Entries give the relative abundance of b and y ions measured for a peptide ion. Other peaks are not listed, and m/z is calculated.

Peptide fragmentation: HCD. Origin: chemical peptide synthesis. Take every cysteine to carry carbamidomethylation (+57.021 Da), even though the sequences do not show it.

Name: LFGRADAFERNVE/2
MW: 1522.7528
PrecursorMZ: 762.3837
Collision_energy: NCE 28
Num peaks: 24
148.060 55 y(1)
247.129 77 y(2)
261.160 111 b(2)
318.181 16 b(3)
361.172 17 y(3)
474.282 168 b(4)
504.251 28 b(9)(2+)
517.273 338 y(4)
545.319 44 b(5)
582.301 420 b(10)(2+)
603.797 24 y(10)(2+)
632.307 101 y(11)(2+)
639.323 297 b(11)(2+)
646.315 58 y(5)
660.346 999 b(6)
688.857 496 b(12)(2+)
705.842 71 y(12)(2+)
731.383 74 b(7)
793.384 82 y(6)
864.421 765 y(7)
878.452 79 b(8)
979.448 92 y(8)
1007.495 190 b(9)
1050.485 169 y(9)

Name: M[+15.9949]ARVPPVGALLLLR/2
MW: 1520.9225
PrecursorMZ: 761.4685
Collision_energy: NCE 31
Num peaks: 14
175.119 533 y(1)
219.080 75 b(2)
375.181 101 b(3)
448.245 320 b(9)(2+)
474.249 112 b(4)
504.787 325 b(10)(2+)
524.847 347 y(10)(2+)
561.329 91 b(11)(2+)
687.951 123 y(13)(2+)
895.482 189 b(9)
951.635 92 y(9)
1048.688 999 y(10)
1147.756 307 y(11)
1347.818 138 b(13)

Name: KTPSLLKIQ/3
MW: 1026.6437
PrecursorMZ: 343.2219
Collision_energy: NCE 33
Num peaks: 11
147.076 710 y(1)
230.150 269 b(2)
251.173 67 y(4)(2+)
260.160 999 y(2)
327.203 76 b(3)
388.255 991 y(3)
414.235 348 b(4)
450.282 29 y(8)(2+)
501.340 795 y(4)
527.319 58 b(5)
614.424 35 y(5)

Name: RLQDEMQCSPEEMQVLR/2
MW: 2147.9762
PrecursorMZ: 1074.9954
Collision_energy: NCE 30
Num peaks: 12
175.119 525 y(1)
288.203 53 y(2)
513.278 999 b(4)
642.321 107 b(5)
646.370 208 y(5)
752.314 82 b(12)(2+)
775.413 74 y(6)
901.420 73 b(7)
1148.482 221 b(9)
1503.620 184 b(12)
1507.670 92 y(12)
1636.713 322 y(13)

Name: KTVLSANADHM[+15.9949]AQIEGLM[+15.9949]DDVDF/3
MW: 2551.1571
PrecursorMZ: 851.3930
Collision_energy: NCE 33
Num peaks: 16
166.086 944 y(1)
230.150 87 b(2)
281.113 797 y(2)
329.218 123 b(3)
442.302 148 b(4)
519.272 136 b(10)(2+)
592.790 195 b(11)(2+)
628.309 264 b(12)(2+)
692.338 999 b(13)(2+)
748.880 464 b(14)(2+)
813.401 295 b(15)(2+)
841.912 768 b(16)(2+)
898.454 166 b(17)(2+)
900.479 164 b(9)
1037.537 155 b(10)
1086.999 102 b(20)(2+)